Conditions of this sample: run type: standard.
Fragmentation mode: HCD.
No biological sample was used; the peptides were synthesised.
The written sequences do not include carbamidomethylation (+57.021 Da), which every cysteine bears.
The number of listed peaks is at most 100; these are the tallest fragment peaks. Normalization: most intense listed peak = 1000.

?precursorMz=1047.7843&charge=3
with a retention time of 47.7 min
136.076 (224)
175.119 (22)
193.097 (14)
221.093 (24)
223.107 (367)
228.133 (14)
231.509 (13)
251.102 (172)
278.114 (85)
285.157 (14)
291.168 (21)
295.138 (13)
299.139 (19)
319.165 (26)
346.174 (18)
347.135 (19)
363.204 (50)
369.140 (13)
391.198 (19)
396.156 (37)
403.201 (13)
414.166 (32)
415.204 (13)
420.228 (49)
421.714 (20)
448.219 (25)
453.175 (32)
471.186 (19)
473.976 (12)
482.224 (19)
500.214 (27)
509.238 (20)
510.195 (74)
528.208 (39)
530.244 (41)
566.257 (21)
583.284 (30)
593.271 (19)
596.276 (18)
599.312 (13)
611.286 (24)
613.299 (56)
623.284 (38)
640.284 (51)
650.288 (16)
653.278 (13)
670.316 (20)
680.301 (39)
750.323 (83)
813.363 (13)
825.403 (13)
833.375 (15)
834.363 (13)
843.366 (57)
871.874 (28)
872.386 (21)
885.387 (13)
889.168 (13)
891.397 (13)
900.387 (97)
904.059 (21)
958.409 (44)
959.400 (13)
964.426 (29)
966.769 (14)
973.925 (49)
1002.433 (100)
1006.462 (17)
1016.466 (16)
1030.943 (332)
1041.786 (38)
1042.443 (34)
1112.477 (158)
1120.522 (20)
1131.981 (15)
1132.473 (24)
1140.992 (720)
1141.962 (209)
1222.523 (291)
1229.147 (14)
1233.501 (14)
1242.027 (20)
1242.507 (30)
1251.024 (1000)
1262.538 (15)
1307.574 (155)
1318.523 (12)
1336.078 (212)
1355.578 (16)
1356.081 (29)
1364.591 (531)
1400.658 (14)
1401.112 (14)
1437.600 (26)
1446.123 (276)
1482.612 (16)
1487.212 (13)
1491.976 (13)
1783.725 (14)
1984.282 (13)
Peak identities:
mz,ion
175.119,y1
421.714,y7++
530.244,y9++
640.284,y11++
750.323,y13++
843.366,y14++
871.874,y15++
900.387,y16++
973.925,y17++
1002.433,y18++
1030.943,y19++
1112.477,y20++
1140.992,y21++
1251.024,y23++
1307.574,y24++
1336.078,y25++
1364.591,y26++
1446.123,y27++
251.102,b2
414.166,b3
471.186,b4
528.208,b5
825.403,y7-NH3
1042.443,y9-NH3
1262.538,y11-NH3
1482.612,y13-NH3
834.363,y14-H2O++
1131.981,y21-H2O++
1132.473,y21-NH3++
1242.027,y23-H2O++
1242.507,y23-NH3++
1355.578,y26-H2O++
1356.081,y26-NH3++
1437.600,y27-NH3++
396.156,b3-H2O
453.175,b4-H2O
510.195,b5-H2O
623.284,b6-H2O
680.301,b7-H2O
223.107,a2
500.214,a5
1041.786,precursor-H2O+++
193.097,internal YG-CO
221.093,internal YG
228.133,internal GGL
278.114,internal YGG
285.157,internal GGLG
391.198,internal YGGL
136.076,immonium Y
Putative peptide: SYYGGLGYGYGGFGGWGYGYGCGYGSFRR - 0.99
Modifications: only the fixed ones
Monoisotopic mass: 3140.3300 Da
Mass error: +0.3 ppm
Explained intensity: 79%
Backbone bonds with an ion: 18 of 28
Neutral mass: 3140.331 Da
Stretches of unproven order: S1-Y2, G7-Y8, G17-Y18, G19-Y20, G21-C22, G23-R28